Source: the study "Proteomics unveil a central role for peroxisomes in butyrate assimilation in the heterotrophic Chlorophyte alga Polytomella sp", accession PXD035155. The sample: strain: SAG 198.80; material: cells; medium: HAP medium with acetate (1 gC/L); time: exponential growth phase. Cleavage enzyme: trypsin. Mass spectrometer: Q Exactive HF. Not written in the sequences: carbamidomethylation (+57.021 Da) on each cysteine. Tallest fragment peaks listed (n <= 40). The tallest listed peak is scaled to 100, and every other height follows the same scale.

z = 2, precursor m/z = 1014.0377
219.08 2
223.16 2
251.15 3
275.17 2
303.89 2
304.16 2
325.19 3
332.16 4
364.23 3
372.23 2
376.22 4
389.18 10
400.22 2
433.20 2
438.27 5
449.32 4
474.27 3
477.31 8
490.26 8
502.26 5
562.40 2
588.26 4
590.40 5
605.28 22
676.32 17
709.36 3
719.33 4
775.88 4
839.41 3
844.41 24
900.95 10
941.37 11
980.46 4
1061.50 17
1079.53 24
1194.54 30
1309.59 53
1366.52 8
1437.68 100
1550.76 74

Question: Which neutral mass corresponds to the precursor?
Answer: Applying (m/z − 1.00728) × 2 yields 2026.061 Da.

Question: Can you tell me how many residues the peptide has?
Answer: It contains 16 residues.

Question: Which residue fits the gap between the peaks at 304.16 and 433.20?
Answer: The gap amounts to 129.04; the matching residue is glutamate (E) at residue mass 129.04.

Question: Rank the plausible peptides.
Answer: IILHLKDDQLEYLEER (prob. 0.99)

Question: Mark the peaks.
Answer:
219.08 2 unassigned
223.16 2 int(LH-CO)
251.15 3 int(LH)
275.17 2 unassigned
303.89 2 unassigned
304.16 2 y2+
325.19 3 unassigned
332.16 4 unassigned
364.23 3 int(ILH)
372.23 2 unassigned
376.22 4 unassigned
389.18 10 unassigned
400.22 2 unassigned
433.20 2 y3+
438.27 5 unassigned
449.32 4 a4+
474.27 3 unassigned
477.31 8 b4+
490.26 8 unassigned
502.26 5 unassigned
562.40 2 a5+
588.26 4 unassigned
590.40 5 b5+
605.28 22 unassigned
676.32 17 unassigned
709.36 3 y5+
719.33 4 y11++
775.88 4 y12++
839.41 3 unassigned
844.41 24 y13++
900.95 10 y14++
941.37 11 unassigned
980.46 4 unassigned
1061.50 17 y8-H2O+
1079.53 24 y8+
1194.54 30 y9+
1309.59 53 y10+
1366.52 8 unassigned
1437.68 100 y11+
1550.76 74 y12+

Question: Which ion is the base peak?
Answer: The ion observed at m/z 1437.68 is y11+. It represents the last 11 residues (KDDQLEYLEER), charge 1+.

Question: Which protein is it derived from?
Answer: Histidine kinase/HSP90-like ATPase domain-containing protein (PPAR00522_LOCUS4346, A0A7S0UNZ3, Polytomella parva), residues 174 to 189.

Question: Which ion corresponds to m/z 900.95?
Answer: That's y14++ at m/z 900.95, in other words the last 14 residues (LHLKDDQLEYLEER), charge 2+.